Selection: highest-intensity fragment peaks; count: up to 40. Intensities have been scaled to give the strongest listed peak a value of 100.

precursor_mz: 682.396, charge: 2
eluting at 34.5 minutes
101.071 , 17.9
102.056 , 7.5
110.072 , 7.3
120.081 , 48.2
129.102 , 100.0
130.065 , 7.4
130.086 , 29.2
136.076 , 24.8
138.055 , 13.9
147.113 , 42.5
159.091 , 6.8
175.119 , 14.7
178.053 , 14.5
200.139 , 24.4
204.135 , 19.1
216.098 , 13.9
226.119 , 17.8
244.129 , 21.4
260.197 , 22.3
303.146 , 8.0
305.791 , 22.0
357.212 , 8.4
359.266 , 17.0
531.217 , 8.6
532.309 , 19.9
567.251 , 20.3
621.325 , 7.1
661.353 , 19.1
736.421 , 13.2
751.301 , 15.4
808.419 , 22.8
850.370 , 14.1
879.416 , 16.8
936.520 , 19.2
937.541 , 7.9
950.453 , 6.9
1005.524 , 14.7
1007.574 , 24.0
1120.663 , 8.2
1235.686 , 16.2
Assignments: {"147.11": "y1 +K", "260.20": "y2 +L", "359.27": "y3 +V", "736.42": "y6 +YVD", "1007.57": "y9 +ATV", "1120.66": "y10 +L", "1235.69": "y11 +D", "244.13": "b2 +KD", "357.21": "b3 +L", "1005.52": "b9", "129.10": "y1-H2O", "130.09": "y1-NH3", "226.12": "b2-H2O", "136.08": "Y immonium"}
Rank 1: KDLATVYVDVLK
ID confidence: high, 99%
Modified residues: none; Backbone bonds with an ion: 7 of 11; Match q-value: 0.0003; Protein match: Apolipoprotein A-I (APOA1, P02647); Residues: 36-47; Taxon: Homo sapiens; Neutral mass: 1362.777 Da; Termini: one end was not made by the enzyme

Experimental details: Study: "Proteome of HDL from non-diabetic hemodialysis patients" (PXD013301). The biological material was derived from Homo sapiens. Sample conditions: material: HDL from plasma; clinical group: hemodialysis, non-diabetic. The enzyme used for digestion was trypsin. Tandem mass spectra were obtained on Q Exactive.